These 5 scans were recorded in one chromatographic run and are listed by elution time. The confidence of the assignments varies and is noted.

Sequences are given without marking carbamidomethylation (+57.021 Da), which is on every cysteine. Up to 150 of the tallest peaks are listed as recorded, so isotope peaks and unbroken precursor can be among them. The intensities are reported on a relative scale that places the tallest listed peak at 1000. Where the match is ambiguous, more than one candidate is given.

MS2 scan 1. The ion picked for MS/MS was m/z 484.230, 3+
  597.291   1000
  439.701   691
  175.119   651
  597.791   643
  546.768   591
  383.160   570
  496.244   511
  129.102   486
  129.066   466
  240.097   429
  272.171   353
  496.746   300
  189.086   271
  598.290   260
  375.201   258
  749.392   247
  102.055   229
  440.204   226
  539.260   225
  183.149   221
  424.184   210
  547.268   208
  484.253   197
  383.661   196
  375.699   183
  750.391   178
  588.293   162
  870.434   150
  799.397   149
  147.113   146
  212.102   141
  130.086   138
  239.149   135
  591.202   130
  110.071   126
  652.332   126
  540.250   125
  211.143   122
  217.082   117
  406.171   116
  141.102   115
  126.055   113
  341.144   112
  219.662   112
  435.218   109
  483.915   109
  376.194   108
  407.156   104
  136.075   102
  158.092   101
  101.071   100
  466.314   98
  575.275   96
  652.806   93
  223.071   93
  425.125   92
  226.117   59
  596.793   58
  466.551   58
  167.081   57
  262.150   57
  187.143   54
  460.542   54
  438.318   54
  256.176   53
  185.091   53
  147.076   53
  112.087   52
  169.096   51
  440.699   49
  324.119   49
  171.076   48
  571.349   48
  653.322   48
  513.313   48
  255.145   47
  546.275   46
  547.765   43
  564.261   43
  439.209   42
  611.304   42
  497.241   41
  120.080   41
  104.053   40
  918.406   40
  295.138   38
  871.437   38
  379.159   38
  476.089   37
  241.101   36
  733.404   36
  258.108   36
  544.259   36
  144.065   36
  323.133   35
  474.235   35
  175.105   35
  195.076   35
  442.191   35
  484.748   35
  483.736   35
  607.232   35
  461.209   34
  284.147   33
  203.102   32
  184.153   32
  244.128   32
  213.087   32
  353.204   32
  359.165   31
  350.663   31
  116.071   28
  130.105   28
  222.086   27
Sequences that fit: no confident match

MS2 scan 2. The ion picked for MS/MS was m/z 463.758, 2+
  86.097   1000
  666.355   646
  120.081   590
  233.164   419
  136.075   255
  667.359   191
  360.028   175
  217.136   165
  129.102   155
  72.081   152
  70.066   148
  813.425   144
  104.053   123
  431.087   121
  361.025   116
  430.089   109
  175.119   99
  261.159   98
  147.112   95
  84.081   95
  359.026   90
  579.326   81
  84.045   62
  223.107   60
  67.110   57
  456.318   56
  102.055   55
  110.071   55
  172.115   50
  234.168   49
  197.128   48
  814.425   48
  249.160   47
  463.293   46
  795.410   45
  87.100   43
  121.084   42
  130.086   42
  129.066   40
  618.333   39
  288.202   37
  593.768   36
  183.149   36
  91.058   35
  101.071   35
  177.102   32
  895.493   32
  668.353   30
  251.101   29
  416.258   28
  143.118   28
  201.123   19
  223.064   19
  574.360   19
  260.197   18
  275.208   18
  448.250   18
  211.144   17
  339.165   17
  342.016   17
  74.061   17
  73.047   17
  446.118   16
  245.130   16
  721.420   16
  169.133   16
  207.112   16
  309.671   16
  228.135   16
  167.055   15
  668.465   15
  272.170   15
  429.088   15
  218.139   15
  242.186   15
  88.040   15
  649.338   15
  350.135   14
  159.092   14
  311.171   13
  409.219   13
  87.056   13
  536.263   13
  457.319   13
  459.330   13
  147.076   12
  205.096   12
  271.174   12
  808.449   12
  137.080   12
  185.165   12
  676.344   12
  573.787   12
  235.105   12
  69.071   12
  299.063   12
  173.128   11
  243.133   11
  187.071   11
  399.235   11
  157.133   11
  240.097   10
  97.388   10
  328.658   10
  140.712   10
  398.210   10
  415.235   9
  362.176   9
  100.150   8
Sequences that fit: unassigned

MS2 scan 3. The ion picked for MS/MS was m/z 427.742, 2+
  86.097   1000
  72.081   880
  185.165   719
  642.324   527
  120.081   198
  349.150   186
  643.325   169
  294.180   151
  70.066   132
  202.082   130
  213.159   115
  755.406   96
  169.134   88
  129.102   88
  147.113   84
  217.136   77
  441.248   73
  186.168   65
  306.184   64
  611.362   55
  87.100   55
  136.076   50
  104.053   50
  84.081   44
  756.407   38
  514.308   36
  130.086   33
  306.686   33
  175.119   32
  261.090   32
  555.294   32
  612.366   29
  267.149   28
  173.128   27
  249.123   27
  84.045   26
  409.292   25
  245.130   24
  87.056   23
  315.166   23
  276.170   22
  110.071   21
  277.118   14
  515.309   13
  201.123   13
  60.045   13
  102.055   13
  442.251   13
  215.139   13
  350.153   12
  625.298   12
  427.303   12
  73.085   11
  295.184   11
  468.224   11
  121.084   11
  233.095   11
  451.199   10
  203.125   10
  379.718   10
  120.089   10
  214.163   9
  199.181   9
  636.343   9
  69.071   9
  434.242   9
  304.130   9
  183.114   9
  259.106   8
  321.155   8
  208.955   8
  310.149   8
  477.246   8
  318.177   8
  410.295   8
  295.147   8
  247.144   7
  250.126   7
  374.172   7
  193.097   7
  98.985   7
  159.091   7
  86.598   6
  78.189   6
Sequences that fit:
1) VISNFFK (95%)
Modified residues: none
Peaks accounted for: {"60.045": "imm(S)", "72.081": "imm(V)", "73.085": "imm(V) isotope", "84.081": "imm(K-NH3)", "86.097": "imm(L/I)", "87.056": "imm(N)", "87.100": "imm(L/I) isotope", "120.081": "imm(F)", "121.084": "imm(F) isotope", "129.102": "y1-H2O+", "130.086": "y1-NH3+", "147.113": "y1+", "173.128": "internal-IS-CO", "183.114": "internal-IS-H2O", "185.165": "a2+", "186.168": "a2+ isotope", "201.123": "internal-IS", "202.082": "internal-SN", "213.159": "b2+", "214.163": "b2+ isotope", "276.170": "y2-H2O+", "294.180": "y2+", "295.184": "y2+ isotope", "315.166": "internal-ISN", "349.150": "internal-SNF", "350.153": "internal-SNF isotope", "441.248": "y3+", "442.251": "y3+ isotope", "555.294": "y4+", "625.298": "y5-NH3+", "642.324": "y5+", "643.325": "y5+ isotope", "755.406": "y6+", "756.407": "y6+ isotope"}

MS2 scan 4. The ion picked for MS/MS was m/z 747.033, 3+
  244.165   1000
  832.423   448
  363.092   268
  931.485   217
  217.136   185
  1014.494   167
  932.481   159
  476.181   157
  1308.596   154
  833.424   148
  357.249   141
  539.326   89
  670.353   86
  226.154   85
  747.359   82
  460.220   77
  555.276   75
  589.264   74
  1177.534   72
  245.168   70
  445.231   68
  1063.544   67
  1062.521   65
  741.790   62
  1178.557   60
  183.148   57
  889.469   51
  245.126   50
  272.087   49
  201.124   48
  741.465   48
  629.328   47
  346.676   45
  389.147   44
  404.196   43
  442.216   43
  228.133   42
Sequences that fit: no peptide assigned

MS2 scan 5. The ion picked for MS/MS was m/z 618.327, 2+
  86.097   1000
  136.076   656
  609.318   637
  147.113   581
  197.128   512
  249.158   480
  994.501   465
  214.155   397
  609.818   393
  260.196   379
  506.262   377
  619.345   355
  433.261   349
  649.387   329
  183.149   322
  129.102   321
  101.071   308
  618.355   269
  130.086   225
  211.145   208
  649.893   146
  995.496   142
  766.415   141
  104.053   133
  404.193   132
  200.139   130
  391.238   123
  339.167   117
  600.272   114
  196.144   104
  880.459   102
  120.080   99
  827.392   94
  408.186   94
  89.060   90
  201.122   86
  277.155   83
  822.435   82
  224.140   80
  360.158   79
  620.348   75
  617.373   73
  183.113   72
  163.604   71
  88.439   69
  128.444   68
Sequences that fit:
1) QLNNFLDMLK (98%)
Modified residues: none
Peaks accounted for: {"86.097": "imm(L/I)", "101.071": "a1+", "104.053": "imm(M)", "120.080": "imm(F)", "129.102": "y1-H2O+", "130.086": "y1-NH3+", "147.113": "y1+", "214.155": "a2+", "224.140": "b2-H2O+", "260.196": "y2+", "339.167": "b3-NH3+", "360.158": "internal-LDM", "391.238": "y3+", "506.262": "y4+", "600.272": "b5-NH3+", "609.318": "prec-H2O++", "609.818": "prec-H2O++ isotope", "766.415": "y6+", "880.459": "y7+", "994.501": "y8+", "995.496": "y8+ isotope"}

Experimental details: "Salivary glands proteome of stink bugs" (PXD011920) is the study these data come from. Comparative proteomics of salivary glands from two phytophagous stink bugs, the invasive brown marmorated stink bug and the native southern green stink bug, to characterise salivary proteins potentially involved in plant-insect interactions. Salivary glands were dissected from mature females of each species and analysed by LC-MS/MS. The sample: material: salivary glands (mature females); extract: soluble protein, trypsin digest. Digestion protease: trypsin. The mass spectrometer was Q Exactive Plus.